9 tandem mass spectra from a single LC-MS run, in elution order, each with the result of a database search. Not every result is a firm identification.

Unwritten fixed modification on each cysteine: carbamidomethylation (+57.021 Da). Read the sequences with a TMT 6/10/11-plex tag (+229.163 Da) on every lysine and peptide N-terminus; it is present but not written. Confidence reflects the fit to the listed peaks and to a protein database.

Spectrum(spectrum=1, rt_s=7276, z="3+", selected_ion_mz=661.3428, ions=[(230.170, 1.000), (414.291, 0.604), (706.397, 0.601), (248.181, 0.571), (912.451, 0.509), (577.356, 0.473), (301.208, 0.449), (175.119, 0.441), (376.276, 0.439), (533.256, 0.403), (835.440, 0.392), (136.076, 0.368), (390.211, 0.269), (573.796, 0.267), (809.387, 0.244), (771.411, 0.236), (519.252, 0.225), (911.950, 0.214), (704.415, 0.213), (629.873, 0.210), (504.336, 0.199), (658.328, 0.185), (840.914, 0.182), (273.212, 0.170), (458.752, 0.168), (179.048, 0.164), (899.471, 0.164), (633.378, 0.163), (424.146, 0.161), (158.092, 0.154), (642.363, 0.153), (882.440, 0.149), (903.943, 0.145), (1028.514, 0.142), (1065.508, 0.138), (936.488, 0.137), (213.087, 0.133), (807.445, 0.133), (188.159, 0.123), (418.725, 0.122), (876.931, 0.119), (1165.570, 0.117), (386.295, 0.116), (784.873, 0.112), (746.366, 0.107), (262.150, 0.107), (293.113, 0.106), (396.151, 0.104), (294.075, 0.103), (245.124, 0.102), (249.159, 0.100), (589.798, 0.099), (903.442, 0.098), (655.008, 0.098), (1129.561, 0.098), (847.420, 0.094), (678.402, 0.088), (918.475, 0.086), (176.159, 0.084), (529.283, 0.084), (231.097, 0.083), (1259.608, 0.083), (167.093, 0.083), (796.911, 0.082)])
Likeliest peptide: ALYEETEQLREQSR as its M+1 isotope
Match confidence: very strong, 99%
Also possible: none
Explained peaks: 230.170 [whole tag], 414.291 [b2], 706.397 [b4], 577.356 [b3], 301.208 [b1], 175.119 [y1], 835.440 [b5], 136.076 [imm(Y)], 390.211 [y3], 573.796 [y9++], 771.411 [y6-NH3], 519.252 [y4], 658.328 [y5-NH3], 840.914 [y13++], 273.212 [a1], 458.752 [y7++], 899.471 [y7-NH3], 158.092 [y1-NH3], 1028.514 [y8-NH3], 936.488 [b6], 213.087 [internal ET-H2O], 807.445 [a5], 386.295 [a2], 262.150 [y2], 293.113 [internal YE], 245.124 [y2-NH3], 655.008 [precursor-H2O+++], 1129.561 [y9-NH3], 678.402 [a4], 918.475 [b6-H2O], 231.097 [internal ET]

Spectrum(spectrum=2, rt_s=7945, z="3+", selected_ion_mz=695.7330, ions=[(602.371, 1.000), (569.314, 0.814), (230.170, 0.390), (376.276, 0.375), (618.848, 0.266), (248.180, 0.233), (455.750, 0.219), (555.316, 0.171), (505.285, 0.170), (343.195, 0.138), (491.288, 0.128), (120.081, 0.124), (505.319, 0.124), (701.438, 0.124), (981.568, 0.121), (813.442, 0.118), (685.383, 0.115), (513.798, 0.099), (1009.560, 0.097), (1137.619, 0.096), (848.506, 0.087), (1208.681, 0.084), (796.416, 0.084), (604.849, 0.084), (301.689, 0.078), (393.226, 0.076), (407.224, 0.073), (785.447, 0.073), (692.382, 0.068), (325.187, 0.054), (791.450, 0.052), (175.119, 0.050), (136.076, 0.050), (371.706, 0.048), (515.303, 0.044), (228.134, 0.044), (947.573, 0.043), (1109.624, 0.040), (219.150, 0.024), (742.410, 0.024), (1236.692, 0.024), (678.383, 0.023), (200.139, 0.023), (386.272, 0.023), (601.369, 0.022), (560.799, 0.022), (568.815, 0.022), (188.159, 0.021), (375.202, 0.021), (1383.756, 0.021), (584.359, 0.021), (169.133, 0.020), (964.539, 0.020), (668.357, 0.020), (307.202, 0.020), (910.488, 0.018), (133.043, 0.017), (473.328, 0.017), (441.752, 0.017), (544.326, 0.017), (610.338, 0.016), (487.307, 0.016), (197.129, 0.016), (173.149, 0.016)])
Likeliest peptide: RSPDGAPVQVFVPEK as its M+1 isotope
Match confidence: very strong, 99%
Also possible: none
Explained peaks: 602.371 [y3], 569.314 [b9++], 230.170 [whole tag], 376.276 [y1], 618.848 [b10++], 455.750 [b7++], 505.285 [b8++], 343.195 [b4++], 120.081 [imm(F)], 505.319 [y2], 701.438 [y4], 981.568 [a8], 813.442 [b6], 685.383 [b4], 1009.560 [b8], 1137.619 [b9], 848.506 [y5], 796.416 [b6-NH3], 301.689 [y3++], 407.224 [b6++], 785.447 [a6], 692.382 [b11++], 325.187 [internal PVQ], 371.706 [b5++], 228.134 [internal VQ], 947.573 [y6], 1109.624 [a9], 742.410 [b5], 1236.692 [b10], 200.139 [internal VQ-CO], 386.272 [b1], 560.799 [b9-NH3++], 375.202 [internal QVF], 1383.756 [b11], 584.359 [y3-H2O], 169.133 [internal PV-CO], 668.357 [b4-NH3], 910.488 [b7], 610.338 [b10-NH3++], 487.307 [y2-H2O], 197.129 [internal PV]

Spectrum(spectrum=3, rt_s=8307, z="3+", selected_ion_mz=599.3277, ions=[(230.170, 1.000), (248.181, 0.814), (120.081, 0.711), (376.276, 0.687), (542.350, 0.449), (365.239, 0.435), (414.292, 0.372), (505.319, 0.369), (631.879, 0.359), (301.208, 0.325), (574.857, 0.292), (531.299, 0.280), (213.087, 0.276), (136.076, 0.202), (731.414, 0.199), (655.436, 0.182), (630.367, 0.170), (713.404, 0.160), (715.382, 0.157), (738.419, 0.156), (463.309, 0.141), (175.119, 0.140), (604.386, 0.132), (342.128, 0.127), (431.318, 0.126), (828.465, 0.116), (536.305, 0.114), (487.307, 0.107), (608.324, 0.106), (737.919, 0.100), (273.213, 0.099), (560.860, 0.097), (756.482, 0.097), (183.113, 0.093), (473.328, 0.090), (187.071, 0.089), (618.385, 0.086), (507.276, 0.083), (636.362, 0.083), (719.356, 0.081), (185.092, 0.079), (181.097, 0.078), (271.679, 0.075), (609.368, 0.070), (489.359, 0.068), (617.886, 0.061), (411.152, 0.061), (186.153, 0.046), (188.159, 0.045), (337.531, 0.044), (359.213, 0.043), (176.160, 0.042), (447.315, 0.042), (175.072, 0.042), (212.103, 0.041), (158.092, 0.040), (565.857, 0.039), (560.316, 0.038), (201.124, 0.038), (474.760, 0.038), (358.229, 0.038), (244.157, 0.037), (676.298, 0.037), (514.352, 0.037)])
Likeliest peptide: QVEELLM(ox)AMEK as its M+1 isotope
Match confidence: weak, 50%
Also possible: none
Explained peaks: 230.170 [whole tag], 376.276 [y1], 505.319 [y2], 715.382 [b4], 828.465 [b5], 487.307 [y2-H2O], 636.362 [y3], 358.229 [b1], 244.157 [y2-H2O++]

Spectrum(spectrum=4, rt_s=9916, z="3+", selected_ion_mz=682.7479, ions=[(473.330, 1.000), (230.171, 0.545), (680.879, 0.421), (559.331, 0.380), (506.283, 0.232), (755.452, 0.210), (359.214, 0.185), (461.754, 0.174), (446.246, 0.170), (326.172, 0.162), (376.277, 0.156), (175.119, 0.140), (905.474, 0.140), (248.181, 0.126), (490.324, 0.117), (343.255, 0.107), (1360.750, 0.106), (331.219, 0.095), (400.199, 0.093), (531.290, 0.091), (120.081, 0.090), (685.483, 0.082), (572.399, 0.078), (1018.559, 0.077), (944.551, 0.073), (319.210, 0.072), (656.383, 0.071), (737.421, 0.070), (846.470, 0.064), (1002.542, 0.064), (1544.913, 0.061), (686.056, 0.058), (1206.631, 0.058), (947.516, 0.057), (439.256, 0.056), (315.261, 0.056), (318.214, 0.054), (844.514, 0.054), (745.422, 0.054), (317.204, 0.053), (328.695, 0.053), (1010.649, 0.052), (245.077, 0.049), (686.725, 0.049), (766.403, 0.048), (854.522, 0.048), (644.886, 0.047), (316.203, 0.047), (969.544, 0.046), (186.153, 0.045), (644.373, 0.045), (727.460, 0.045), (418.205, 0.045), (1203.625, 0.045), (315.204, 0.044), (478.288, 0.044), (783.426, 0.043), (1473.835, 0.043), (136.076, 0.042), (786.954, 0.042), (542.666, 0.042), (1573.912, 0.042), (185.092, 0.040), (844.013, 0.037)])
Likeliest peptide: EFPYRIPLDLVPK as its M+1 isotope
Match confidence: very strong, 99%
Also possible: none
Explained peaks: 473.330 [y2], 230.171 [whole tag], 680.879 [b9++], 506.283 [b2], 359.214 [b1], 461.754 [b5++], 326.172 [internal PLD], 376.277 [y1], 905.474 [b5-NH3], 1360.750 [b9], 331.219 [a1], 120.081 [imm(F)], 685.483 [y4], 572.399 [y3], 1018.559 [b6-NH3], 737.421 [b10++], 439.256 [internal IPLD], 844.514 [y12++ iso1], 1010.649 [y7], 766.403 [b4], 478.288 [a2], 1473.835 [b10], 136.076 [imm(Y)], 786.954 [b11++], 844.013 [y12++]

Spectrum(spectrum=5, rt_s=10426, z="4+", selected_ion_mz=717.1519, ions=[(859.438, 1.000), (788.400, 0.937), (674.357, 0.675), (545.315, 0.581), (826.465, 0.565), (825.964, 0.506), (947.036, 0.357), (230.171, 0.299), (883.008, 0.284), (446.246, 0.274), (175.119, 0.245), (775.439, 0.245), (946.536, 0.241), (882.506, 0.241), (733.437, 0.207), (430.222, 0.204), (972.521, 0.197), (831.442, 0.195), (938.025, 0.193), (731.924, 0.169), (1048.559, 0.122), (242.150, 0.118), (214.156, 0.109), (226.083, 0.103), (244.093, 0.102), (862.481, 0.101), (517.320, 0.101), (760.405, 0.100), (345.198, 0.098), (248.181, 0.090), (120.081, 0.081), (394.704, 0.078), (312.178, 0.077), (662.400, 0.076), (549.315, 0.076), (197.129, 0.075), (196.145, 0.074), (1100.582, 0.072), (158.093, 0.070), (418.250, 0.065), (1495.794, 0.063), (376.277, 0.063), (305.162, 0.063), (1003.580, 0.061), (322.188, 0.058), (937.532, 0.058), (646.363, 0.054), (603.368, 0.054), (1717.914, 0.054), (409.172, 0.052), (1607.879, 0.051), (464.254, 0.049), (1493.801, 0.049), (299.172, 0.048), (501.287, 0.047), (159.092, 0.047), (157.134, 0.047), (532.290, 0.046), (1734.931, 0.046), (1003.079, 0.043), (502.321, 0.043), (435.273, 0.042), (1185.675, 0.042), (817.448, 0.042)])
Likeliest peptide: DTVENAIQITSGKWEAINIFR as its M+2 isotope
Match confidence: very strong, 99%
Also possible: none
Explained peaks: 859.438 [b6], 788.400 [b5], 674.357 [b4], 545.315 [b3], 826.465 [y12++ iso1], 825.964 [y12++], 947.036 [y14++ iso1], 230.171 [whole tag], 883.008 [y13++ iso1], 446.246 [b2], 175.119 [y1], 775.439 [y11++], 946.536 [y14++], 882.506 [y13++], 733.437 [y6], 972.521 [b7], 831.442 [a6], 938.025 [y14-NH3++], 731.924 [y10++], 1048.559 [y8], 242.150 [internal IQ], 214.156 [internal IQ-CO], 226.083 [internal EN-H2O], 244.093 [internal EN], 862.481 [y7], 517.320 [a3], 760.405 [a5], 345.198 [b1], 120.081 [imm(F)], 662.400 [y5], 549.315 [y4], 1100.582 [b8], 158.093 [y1-NH3], 418.250 [a2], 305.162 [y2-NH3], 1003.580 [y15++ iso1], 322.188 [y2], 937.532 [y14-H2O++], 646.363 [a4], 603.368 [internal TSGK], 299.172 [internal NAI], 159.092 [imm(W)], 532.290 [y4-NH3], 1003.079 [y15++], 502.321 [internal SGK], 435.273 [y3], 817.448 [y12-NH3++]

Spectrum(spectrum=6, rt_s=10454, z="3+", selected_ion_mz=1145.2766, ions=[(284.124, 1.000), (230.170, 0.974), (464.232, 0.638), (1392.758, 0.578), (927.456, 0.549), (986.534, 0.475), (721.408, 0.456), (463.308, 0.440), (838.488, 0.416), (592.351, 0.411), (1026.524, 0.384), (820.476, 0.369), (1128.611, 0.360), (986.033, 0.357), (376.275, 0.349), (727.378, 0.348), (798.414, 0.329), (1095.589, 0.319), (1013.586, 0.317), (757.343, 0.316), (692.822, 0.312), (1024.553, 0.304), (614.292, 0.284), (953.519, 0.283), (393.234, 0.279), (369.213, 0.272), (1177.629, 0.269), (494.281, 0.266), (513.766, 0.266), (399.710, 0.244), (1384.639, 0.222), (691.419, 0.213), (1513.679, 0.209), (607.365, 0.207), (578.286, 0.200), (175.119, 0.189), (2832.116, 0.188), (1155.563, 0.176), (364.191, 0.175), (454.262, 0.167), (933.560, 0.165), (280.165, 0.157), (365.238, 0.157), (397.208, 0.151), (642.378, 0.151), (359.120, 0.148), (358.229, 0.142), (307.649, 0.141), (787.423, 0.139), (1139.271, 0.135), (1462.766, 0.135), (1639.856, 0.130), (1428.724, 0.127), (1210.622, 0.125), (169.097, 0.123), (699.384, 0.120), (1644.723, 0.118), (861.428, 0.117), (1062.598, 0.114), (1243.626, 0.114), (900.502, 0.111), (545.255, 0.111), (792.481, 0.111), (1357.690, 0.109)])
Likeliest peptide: YTLNVLEDLGDGQKANDDIIVNWVNR as its M+1 isotope
Match confidence: very strong, 99%
Also possible: none
Explained peaks: 230.170 [whole tag], 986.534 [y15++ iso1], 721.408 [b4], 820.476 [b5], 1128.611 [y9], 986.033 [y15++], 1095.589 [b16++], 1013.586 [y8], 393.234 [b1], 1177.629 [b8], 494.281 [b2], 607.365 [b3], 175.119 [y1], 933.560 [b6], 365.238 [a1], 787.423 [y6], 1139.271 [precursor-NH3+++], 1462.766 [b11], 1428.724 [y12], 1210.622 [b18++], 1062.598 [b7], 900.502 [y7], 792.481 [a5], 1357.690 [y11]

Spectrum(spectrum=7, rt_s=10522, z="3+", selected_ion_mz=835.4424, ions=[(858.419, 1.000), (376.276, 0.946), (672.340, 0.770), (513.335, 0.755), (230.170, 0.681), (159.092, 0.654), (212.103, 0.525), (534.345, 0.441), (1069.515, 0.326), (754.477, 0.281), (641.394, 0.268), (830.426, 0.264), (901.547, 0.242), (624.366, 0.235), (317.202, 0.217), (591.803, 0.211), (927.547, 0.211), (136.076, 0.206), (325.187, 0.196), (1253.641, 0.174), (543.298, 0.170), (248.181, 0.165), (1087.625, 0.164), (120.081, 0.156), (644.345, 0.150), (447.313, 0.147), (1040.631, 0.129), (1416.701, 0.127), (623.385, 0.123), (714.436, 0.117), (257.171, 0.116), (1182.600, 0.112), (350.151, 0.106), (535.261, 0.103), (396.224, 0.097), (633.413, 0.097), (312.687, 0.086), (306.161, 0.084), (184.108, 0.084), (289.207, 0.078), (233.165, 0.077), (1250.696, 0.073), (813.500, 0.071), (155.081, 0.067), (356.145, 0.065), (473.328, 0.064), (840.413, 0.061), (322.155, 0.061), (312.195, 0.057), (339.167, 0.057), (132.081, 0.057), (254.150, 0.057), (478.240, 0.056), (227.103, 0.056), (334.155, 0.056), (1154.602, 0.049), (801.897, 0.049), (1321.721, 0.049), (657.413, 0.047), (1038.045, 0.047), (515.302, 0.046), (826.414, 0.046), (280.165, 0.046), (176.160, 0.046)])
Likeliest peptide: SPEEWPNLAYWFIQHK as its M+1 isotope
Match confidence: very strong, 99%
Also possible: none
Explained peaks: 858.419 [b5], 376.276 [y1], 672.340 [b4], 513.335 [y2], 230.170 [whole tag], 159.092 [imm(W)], 212.103 [internal PN], 1069.515 [b7], 754.477 [y4], 641.394 [y3], 830.426 [a5], 901.547 [y5], 624.366 [y3-NH3], 317.202 [b1], 136.076 [imm(Y)], 325.187 [internal PNL], 1253.641 [b9], 543.298 [b3], 1087.625 [y6], 120.081 [imm(F)], 644.345 [a4], 1416.701 [b10], 623.385 [y3-H2O], 257.171 [y2++], 1182.600 [b8], 350.151 [internal YW], 396.224 [internal PNLA], 312.687 [y3-NH3++], 306.161 [internal WF-CO], 184.108 [internal PN-CO], 289.207 [a1], 1250.696 [y7], 356.145 [internal PEE], 840.413 [b5-H2O], 322.155 [internal YW-CO], 227.103 [internal PE], 334.155 [internal WF], 1154.602 [a8], 1321.721 [y8], 515.302 [a3]

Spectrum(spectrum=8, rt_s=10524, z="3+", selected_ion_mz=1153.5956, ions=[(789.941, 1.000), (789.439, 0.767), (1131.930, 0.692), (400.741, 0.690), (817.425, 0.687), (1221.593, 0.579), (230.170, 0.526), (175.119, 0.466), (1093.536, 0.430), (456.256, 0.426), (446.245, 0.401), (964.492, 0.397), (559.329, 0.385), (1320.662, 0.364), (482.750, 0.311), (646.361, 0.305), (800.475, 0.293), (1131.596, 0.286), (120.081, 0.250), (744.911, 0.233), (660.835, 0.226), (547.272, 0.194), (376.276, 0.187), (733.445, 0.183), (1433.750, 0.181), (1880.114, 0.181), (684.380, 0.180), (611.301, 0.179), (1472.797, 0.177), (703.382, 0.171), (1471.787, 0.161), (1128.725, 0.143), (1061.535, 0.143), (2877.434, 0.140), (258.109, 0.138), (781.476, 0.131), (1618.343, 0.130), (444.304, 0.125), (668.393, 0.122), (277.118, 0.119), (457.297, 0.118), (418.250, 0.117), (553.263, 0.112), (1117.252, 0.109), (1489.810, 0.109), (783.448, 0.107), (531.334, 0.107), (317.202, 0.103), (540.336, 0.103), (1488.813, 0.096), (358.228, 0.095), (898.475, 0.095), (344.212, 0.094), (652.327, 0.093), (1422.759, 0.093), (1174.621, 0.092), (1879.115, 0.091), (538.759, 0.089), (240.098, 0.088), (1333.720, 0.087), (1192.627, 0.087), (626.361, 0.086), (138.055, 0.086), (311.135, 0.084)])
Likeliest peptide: SELSGNFEQVIVGM(ox)MTPTVLYDVQELRR as its M+2 isotope
Match confidence: weak, 60%
Also possible: SELSGNFEQVIVGMM(ox)TPTVLYDVQELRR as its M+2 isotope - weak, 40%
The peaks do not settle the modification site.
Explained peaks under the best match: 1131.930 [precursor-CH4SO+++ iso1], 400.741 [y6++], 817.425 [b6], 1221.593 [b9], 230.170 [whole tag], 175.119 [y1], 1093.536 [b8], 446.245 [b2], 964.492 [b7], 559.329 [b3], 1320.662 [b10], 646.361 [b4], 800.475 [y6], 1131.596 [precursor-CH4SO+++], 120.081 [imm(F)], 744.911 [y12++], 1433.750 [b11], 684.380 [y5-NH3], 1472.797 [y12-NH3 iso1], 703.382 [b5], 1471.787 [y12-NH3], 1061.535 [y8-NH3], 258.109 [internal EQ], 444.304 [y3], 277.118 [internal FE], 418.250 [a2], 1489.810 [y12 iso1], 783.448 [y6-NH3], 531.334 [a3], 317.202 [b1], 1488.813 [y12], 898.475 [y7-NH3], 1174.621 [y9-NH3], 240.098 [internal EQ-H2O]

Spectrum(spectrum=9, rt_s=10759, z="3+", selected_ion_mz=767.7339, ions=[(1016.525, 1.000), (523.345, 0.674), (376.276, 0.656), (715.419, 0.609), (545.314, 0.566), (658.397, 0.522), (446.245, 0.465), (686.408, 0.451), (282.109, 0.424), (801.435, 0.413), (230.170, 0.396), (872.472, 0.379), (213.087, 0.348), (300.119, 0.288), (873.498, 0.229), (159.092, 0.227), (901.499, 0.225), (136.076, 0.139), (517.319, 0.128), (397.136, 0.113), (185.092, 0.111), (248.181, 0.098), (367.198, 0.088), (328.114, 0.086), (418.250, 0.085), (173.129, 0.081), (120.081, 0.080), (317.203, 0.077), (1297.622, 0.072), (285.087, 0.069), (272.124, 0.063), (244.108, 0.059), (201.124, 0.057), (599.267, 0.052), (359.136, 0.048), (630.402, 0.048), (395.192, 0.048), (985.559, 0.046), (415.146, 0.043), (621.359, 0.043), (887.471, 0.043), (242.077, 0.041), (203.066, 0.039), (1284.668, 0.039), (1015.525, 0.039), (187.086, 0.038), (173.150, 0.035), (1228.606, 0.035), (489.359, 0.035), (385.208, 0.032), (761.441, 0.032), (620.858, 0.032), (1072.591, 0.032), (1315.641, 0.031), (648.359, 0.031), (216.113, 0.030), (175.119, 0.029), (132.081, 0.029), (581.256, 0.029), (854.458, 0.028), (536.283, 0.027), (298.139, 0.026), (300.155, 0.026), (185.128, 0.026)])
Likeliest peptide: SEVLGWDPDSLADYFK as its M+1 isotope
Match confidence: very strong, 99%
Also possible: none
Explained peaks: 1016.525 [b7], 523.345 [y2], 376.276 [y1], 715.419 [b5], 545.314 [b3], 658.397 [b4], 446.245 [b2], 686.408 [y3], 282.109 [internal PDS-H2O], 801.435 [y4], 230.170 [whole tag], 872.472 [y5], 213.087 [internal DP], 300.119 [internal PDS], 873.498 [a6], 159.092 [imm(W)], 901.499 [b6], 136.076 [imm(Y)], 517.319 [a3], 185.092 [internal DP-CO], 328.114 [internal DPD], 418.250 [a2], 173.129 [internal SL-CO], 120.081 [imm(F)], 317.203 [b1], 1297.622 [b10-H2O], 244.108 [internal GW], 201.124 [internal SL], 599.267 [internal PDSLAD], 359.136 [internal GWD], 630.402 [a4], 985.559 [y6], 415.146 [internal DPDS], 203.066 [internal DS], 1284.668 [y9], 1228.606 [b9], 1072.591 [y7], 1315.641 [b10], 216.113 [internal GW-CO], 854.458 [y5-H2O], 300.155 [internal LAD], 185.128 [internal LA]

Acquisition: The sample derives from Homo sapiens. The peptides come from proteins digested with trypsin. Note that the data were acquired on Q Exactive with HCD fragmentation.